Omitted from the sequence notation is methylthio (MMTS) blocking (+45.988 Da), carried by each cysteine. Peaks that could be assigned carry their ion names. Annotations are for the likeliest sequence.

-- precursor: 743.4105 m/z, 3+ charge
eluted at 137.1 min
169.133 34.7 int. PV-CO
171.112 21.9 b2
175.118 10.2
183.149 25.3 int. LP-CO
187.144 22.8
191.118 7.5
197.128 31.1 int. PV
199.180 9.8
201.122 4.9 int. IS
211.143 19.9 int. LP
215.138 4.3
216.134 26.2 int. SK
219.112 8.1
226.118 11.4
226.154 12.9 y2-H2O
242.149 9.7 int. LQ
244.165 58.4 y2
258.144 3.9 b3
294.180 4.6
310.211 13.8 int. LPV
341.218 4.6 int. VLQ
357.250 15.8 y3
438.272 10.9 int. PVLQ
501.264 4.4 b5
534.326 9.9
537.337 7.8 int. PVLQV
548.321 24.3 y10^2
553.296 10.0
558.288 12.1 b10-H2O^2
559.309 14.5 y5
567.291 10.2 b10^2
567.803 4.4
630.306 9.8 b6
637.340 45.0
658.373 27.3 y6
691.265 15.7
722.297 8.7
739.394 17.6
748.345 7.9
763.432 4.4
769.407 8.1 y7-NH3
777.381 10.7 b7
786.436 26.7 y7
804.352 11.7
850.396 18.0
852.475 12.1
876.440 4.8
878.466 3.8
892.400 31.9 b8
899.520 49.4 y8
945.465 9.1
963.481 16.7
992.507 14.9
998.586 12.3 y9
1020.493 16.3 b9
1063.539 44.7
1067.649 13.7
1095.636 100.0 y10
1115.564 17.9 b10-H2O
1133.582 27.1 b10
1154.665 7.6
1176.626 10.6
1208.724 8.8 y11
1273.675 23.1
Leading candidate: GISKDEFDKLPVLQVSDLPK (prob. 99%)
Chemical formula: C101H166N24O32
Calculated monoisotopic mass: 2227.2100 Da
Mass error: -0.1 ppm
Cleavages seen: 15 of 19
Protein: Protein SAN1 (SAN1, P22470)
Location: 140-159
Stretches of unproven order: G1-I2, K4-D5, S16-D17, P19-K20
Probable co-eluting peptide: TLPLANDEVQLFK [z=2] - b2 (215.14), y2 (294.18), y6 (763.43), y7 (878.47), y8 (992.51), y9 (1063.54), y10 (1176.63), y11 (1273.68)

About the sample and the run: The sample material stems from Saccharomyces cerevisiae. The sample: material: whole cell lysate, affinity pulldown eluate; medium: YPD; time: mid-exponential phase. Protease: trypsin. Note that the instrument was Q Exactive.